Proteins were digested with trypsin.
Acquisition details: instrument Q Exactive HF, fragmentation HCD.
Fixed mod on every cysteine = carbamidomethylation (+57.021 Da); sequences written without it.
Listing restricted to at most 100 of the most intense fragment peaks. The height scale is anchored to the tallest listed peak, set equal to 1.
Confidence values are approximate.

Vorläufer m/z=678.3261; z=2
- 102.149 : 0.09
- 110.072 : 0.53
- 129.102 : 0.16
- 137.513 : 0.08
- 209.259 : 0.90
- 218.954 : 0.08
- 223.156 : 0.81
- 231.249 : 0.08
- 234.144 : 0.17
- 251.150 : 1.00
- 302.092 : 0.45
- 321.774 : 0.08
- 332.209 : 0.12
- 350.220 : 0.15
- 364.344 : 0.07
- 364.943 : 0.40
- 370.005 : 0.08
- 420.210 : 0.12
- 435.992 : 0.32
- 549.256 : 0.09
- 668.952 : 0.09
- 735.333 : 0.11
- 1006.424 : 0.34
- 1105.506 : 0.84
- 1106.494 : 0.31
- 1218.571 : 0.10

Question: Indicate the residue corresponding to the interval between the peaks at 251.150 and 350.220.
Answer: The residue mass of valine (V) is 99.068, which matches the gap of 99.070.

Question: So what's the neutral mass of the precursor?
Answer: Multiplying (m/z − 1.00728) by 2 gives a neutral mass of 1354.638 Da.

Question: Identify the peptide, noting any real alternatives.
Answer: HLVGDVGEEGESK 99%

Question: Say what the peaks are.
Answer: 234.14 -> y2 +SK, 420.21 -> y4 +GE, 549.26 -> y5 +E, 1006.42 -> y10, 1105.51 -> y11 +V, 1218.57 -> y12 +L, 251.15 -> b2 +HL, 350.22 -> b3 +V, 129.10 -> y1-H2O, 332.21 -> b3-H2O, 223.16 -> a2, 110.07 -> imm H

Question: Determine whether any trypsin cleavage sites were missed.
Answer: None.